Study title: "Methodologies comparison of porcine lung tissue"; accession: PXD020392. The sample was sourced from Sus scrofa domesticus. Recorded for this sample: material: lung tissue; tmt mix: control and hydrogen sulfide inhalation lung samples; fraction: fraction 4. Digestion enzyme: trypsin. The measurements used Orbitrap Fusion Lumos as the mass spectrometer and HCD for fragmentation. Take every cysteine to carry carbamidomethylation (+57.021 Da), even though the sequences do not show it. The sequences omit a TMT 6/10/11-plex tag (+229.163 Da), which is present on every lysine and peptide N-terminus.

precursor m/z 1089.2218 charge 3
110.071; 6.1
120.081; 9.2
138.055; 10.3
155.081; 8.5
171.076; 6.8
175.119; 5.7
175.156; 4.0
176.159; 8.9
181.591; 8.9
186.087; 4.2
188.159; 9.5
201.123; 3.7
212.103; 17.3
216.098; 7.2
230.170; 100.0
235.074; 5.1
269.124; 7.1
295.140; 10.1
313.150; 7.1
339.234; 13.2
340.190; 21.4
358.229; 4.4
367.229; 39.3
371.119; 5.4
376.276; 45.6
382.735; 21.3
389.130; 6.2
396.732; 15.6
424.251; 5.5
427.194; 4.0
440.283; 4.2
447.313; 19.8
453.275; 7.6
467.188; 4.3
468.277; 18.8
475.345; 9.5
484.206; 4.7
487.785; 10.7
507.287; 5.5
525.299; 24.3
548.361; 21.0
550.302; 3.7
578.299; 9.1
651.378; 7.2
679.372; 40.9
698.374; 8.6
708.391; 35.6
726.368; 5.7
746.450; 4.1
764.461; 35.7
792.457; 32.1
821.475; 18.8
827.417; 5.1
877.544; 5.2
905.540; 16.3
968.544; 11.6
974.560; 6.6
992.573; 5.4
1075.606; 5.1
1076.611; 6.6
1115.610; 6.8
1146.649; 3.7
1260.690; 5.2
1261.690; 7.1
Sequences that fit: {"HTGPGILSM(ox)ANAGPNTNGSQFFICTAK": "99%"}
Elemental formula: C136[13C]8H227N37[15N]2O43S2 | Calculated monoisotopic mass: 3264.6425 Da | Mass error: +0.3 ppm
Peak assignments:
110.071; 6.1 H immonium
120.081; 9.2 F immonium
138.055; 10.3 none
155.081; 8.5 internal-GP
171.076; 6.8 none
175.119; 5.7 none
175.156; 4.0 none
176.159; 8.9 none
181.591; 8.9 none
186.087; 4.2 internal-AN
188.159; 9.5 none
201.123; 3.7 internal-LS
212.103; 17.3 internal-PN
216.098; 7.2 internal-NT
230.170; 100.0 whole tag
235.074; 5.1 internal-SM(ox)
269.124; 7.1 internal-GPN
295.140; 10.1 internal-PNT-H2O
313.150; 7.1 internal-PNT
339.234; 13.2 a1
340.190; 21.4 b5^2+
358.229; 4.4 none
367.229; 39.3 b1
371.119; 5.4 none
376.276; 45.6 y1
382.735; 21.3 none
389.130; 6.2 none
396.732; 15.6 b6^2+
424.251; 5.5 none
427.194; 4.0 internal-PNTN
440.283; 4.2 a2
447.313; 19.8 y2
453.275; 7.6 b7^2+
467.188; 4.3 none
468.277; 18.8 b2
475.345; 9.5 none
484.206; 4.7 none
487.785; 10.7 b8-H2O^2+
507.287; 5.5 b3-H2O
525.299; 24.3 b3
548.361; 21.0 y3
550.302; 3.7 none
578.299; 9.1 none
651.378; 7.2 a5
679.372; 40.9 b5
698.374; 8.6 none
708.391; 35.6 y4
726.368; 5.7 none
746.450; 4.1 none
764.461; 35.7 a6
792.457; 32.1 b6
821.475; 18.8 y5
827.417; 5.1 none
877.544; 5.2 a7
905.540; 16.3 b7
968.544; 11.6 y6
974.560; 6.6 b8-H2O
992.573; 5.4 b8
1075.606; 5.1 b9-CH4SO
1076.611; 6.6 b9-CH4SO isotope
1115.610; 6.8 y7
1146.649; 3.7 b10-CH4SO
1260.690; 5.2 b11-CH4SO
1261.690; 7.1 b11-CH4SO isotope